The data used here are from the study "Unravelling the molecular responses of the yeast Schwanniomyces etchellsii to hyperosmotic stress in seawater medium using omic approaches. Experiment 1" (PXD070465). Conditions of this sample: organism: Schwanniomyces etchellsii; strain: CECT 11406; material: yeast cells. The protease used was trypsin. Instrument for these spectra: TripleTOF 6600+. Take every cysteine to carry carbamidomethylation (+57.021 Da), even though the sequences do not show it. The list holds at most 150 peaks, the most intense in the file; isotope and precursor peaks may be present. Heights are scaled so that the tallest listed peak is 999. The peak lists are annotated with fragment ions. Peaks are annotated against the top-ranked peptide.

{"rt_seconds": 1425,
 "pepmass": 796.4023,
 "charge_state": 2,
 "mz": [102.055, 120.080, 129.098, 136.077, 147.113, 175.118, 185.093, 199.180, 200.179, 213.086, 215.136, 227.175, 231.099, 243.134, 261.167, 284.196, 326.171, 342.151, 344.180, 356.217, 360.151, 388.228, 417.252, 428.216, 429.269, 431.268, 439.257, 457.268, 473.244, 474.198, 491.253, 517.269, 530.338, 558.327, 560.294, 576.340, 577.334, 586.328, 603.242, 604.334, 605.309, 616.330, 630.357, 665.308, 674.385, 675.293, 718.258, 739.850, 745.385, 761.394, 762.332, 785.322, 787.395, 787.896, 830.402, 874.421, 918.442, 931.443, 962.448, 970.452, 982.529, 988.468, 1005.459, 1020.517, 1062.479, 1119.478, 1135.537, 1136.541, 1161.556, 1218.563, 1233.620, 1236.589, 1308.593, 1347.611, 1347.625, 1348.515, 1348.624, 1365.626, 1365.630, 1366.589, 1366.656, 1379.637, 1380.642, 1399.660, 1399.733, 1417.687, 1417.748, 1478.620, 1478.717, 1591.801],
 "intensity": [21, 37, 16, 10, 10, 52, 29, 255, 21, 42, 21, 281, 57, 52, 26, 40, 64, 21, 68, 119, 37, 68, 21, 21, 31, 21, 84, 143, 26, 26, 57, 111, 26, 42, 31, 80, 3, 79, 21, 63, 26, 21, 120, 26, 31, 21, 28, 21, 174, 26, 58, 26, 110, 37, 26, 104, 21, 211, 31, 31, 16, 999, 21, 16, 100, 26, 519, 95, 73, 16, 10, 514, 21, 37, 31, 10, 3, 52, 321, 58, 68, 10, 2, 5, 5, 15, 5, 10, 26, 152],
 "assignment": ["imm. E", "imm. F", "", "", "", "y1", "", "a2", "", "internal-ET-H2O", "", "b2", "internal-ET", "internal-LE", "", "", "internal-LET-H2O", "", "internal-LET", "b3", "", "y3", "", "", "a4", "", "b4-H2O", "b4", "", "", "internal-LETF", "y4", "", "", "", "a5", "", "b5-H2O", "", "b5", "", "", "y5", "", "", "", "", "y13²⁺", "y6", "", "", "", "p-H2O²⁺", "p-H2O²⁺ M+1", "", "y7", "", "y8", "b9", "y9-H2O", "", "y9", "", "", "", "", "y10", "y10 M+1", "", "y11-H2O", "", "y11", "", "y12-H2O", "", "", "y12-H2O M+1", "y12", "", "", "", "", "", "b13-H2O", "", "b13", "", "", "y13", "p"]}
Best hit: LLETFGGEDIENVR, 99%
Modifications: none
Calculated mass: 1590.7890 Da
Matched intensity: 76%
Backbone bonds with an ion: 12 of 13
Residues whose order the peaks leave open: N12-V13